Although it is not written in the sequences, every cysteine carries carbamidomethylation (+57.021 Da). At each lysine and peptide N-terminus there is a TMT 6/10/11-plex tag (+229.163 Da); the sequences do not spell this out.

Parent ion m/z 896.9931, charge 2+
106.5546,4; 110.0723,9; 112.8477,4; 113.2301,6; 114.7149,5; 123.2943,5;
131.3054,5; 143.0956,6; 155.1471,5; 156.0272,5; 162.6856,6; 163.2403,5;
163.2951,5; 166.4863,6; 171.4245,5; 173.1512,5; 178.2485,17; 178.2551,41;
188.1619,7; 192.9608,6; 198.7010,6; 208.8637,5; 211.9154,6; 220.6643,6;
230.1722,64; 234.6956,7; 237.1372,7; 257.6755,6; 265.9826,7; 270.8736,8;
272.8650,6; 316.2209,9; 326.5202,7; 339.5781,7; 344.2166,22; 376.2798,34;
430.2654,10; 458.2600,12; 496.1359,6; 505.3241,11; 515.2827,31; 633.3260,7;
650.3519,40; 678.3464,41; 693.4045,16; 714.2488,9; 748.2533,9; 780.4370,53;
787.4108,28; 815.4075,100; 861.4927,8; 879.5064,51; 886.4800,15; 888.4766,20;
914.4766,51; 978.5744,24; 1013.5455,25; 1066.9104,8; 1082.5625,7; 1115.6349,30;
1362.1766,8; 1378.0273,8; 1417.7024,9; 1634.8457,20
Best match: NNGYHVVSSTEK (0.99)
Monoisotopic mass: 1791.9521 Da; Explained intensity: 71%; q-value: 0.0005; Source protein: Threonylcarbamoyladenosine tRNA methylthiotransferase MtaB (Dhaf_4295, B8FUN0); Neutral mass: 1791.972 Da
Assignments:
| m/z | ion |
|---|---|
| 376.2798 | y1 |
| 505.3241 | y2 |
| 693.4045 | y4 |
| 780.4370 | y5 |
| 879.5064 | y6 |
| 978.5744 | y7 |
| 1115.6349 | y8 |
| 344.2166 | b1 |
| 458.2600 | b2 |
| 515.2827 | b3 |
| 678.3464 | b4 |
| 815.4075 | b5 |
| 914.4766 | b6 |
| 1013.5455 | b7 |
| 1417.7024 | b11 |
| 861.4927 | y6-18 |
| 1082.5625 | b8-18 |
| 316.2209 | a1 |
| 430.2654 | a2 |
| 650.3519 | a4 |
| 787.4108 | a5 |
| 886.4800 | a6 |
| 888.4766 | precursor-17(2+) |
| 237.1372 | int. HV |
| 110.0723 | H immonium |
| 230.1722 | tag ion |

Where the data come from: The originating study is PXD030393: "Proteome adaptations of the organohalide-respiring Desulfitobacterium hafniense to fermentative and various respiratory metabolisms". Sampled organism(s): Desulfitobacterium hafniense DCB-2. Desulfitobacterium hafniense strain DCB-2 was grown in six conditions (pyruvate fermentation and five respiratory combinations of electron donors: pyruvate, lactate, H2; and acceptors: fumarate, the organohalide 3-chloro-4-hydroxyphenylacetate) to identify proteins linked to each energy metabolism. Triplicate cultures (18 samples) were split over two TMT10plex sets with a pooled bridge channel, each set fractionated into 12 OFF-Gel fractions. Sample details: strain: DCB-2; material: cells; extract: OFF-Gel peptide fraction; fraction: 09. The proteins were cleaved with trypsin. Mass spectrometer: Orbitrap Fusion Lumos. Fragmentation method: HCD.